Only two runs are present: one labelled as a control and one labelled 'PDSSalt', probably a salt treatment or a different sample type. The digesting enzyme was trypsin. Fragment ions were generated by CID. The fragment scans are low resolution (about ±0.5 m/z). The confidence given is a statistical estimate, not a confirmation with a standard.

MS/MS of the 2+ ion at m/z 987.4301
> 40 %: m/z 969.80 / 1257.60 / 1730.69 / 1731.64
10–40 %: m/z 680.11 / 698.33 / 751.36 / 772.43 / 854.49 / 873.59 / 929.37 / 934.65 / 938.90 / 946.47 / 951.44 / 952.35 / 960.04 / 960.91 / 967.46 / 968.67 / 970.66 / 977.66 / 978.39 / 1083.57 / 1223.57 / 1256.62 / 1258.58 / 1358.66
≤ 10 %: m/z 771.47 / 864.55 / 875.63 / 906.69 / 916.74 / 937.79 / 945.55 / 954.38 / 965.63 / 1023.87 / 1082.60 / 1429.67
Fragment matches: 751.36 is y7, 864.55 is y8 +I, 977.66 is y9 +I, 1223.57 is b12, 1730.69 is b17, 978.39 is prec-18^2, 1731.64 is b17 isotope
Proposed sequence: HADDEGEGGEIIFGGMDPK
Posterior probability: 60%